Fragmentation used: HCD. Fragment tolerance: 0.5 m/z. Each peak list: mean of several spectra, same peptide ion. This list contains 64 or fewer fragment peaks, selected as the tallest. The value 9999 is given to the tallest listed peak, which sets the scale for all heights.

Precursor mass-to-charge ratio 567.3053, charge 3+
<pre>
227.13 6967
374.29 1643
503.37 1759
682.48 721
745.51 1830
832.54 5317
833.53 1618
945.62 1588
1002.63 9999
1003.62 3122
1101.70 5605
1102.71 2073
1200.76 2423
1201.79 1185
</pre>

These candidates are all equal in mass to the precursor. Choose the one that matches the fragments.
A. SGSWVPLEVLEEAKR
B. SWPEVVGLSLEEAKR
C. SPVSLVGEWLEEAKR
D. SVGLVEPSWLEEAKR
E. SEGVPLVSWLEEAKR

Answer: B
Matched b and y ion counts: 3 for A, 8 for B, 3 for C, 4 for D and 4 for E.

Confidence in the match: near certain, 99%
Assigned peaks: y3 at 374.29, y4 at 503.37, y6 at 745.51, y7 at 832.54, y8 at 945.62, y9 at 1002.63, y10 at 1101.70, y11 at 1200.76, y7 M+1 at 833.53, y9 M+1 at 1003.62, y10 M+1 at 1102.71, y11 M+1 at 1201.79